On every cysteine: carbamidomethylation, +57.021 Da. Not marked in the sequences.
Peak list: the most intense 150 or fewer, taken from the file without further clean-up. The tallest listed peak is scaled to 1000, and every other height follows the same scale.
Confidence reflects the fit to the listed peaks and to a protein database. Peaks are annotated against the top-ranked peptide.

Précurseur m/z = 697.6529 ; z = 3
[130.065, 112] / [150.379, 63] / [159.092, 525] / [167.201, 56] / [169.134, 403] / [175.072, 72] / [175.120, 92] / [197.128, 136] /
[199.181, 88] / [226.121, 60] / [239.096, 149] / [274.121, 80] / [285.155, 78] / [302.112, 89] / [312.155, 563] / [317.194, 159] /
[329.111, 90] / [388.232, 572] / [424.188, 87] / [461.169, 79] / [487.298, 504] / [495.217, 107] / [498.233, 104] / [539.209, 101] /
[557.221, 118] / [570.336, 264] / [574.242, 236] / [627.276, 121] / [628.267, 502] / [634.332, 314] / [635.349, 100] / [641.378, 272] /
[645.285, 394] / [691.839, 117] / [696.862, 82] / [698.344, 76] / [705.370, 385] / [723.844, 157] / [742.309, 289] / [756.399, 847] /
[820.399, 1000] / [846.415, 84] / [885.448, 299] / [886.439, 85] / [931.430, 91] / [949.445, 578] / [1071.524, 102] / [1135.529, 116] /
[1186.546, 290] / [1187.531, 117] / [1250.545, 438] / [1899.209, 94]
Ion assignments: 175.120: y1 +R | 317.194: y3 +AA | 388.232: y4 +A | 487.298: y5 +V | 634.332: y6 +M(+15.99) | 705.370: y7 +A | 820.399: y8 +D | 949.445: y9 +E | 1135.529: y10 +W | 1250.545: y11 +D | 723.844: y13^2 +PV | 461.169: b5 | 574.242: b6 +L | 645.285: b7 +A | 570.336: y6-CH4SO | 641.378: y7-CH4SO | 756.399: y8-CH4SO | 885.448: y9-CH4SO | 931.430: y9-H2O | 1071.524: y10-CH4SO | 1186.546: y11-CH4SO | 691.839: y13-CH4SO^2 | 329.111: b4-H2O | 557.221: b6-NH3 | 627.276: b7-H2O | 628.267: b7-NH3 | 175.072: a2 | 169.134: internal PV-CO | 197.128: internal PV | 274.121: internal DW-CO | 285.155: internal GNL | 302.112: internal DW | 312.155: internal PVD | 498.233: internal PVDW | 742.309: internal PVDWED | 159.092: imm W
Suggested sequence: DSSGNLAPVDWEDAM(+15.99)VAAAR
Confidence: very strong
Calculated mass: 2089.9375 Da
Mass error: -0.3 ppm
Intensity explained: 88%
Bonds covered: 13 of 19

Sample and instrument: Organisms in this study: Spodoptera frugiperda and Trichoplusia ni. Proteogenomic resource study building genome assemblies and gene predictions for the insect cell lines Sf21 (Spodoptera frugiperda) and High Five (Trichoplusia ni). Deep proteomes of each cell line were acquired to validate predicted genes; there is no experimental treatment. Sample conditions: strain: High Five; material: cells; extract: tryptic peptides, high pH reversed-phase prefractionated; method: MaxQuant Andromeda peak list, HCD FTMS. Proteolysis was carried out with trypsin. Fragment peaks have been charge-reduced to 1+ wherever their charge could be determined.